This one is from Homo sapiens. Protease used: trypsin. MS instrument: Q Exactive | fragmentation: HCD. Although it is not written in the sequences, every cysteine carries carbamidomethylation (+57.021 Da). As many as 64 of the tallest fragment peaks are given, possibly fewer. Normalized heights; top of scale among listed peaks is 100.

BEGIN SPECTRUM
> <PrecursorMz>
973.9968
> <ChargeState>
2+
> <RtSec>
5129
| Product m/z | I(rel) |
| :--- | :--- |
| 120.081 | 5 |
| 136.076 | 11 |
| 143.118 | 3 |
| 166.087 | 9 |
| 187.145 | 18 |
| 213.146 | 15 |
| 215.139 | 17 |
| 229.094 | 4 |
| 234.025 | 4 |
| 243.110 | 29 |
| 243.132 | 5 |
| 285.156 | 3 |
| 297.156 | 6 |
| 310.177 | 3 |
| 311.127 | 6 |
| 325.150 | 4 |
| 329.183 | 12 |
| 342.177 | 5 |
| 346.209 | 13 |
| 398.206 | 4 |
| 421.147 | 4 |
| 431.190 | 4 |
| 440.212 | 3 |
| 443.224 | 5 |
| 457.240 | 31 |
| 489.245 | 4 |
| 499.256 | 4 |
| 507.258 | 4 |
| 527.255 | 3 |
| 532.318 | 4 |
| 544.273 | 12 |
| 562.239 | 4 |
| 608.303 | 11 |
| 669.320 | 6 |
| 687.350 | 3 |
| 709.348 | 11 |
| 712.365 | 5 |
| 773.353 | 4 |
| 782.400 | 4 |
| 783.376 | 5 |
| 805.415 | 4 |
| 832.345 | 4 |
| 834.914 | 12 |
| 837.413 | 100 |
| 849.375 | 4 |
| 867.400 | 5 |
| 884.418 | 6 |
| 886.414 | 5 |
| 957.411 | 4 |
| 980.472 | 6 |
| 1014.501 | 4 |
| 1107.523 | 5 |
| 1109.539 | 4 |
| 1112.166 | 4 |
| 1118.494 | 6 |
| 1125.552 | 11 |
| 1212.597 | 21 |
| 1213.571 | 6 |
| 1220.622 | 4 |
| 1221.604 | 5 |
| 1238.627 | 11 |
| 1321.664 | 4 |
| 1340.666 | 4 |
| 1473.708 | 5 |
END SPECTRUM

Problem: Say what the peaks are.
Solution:
y1 +F: 166.087
y5: 507.258
y6 +T: 608.303
y7 +T: 709.348
b2 +TL: 215.139
b3 +N: 329.183
b4 +Q: 457.240
b6 +PD: 669.320
b8 +SQ: 884.418
b10 +LQ: 1125.552
b11 +L: 1238.627
y8-NH3: 805.415
y14-NH3: 1473.708
b4-NH3: 440.212
b9-NH3: 980.472
b10-H2O: 1107.523
b11-H2O: 1220.622
b11-NH3: 1221.604
b12-H2O: 1321.664
a2: 187.145
internal GNG: 229.094
internal NGL: 285.156
internal GNGL: 342.177
immonium F: 120.081

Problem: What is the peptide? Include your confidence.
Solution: TLNQPDSQLQLTTGNGLF
Assignment confidence: 0.99
Other candidates: nothing close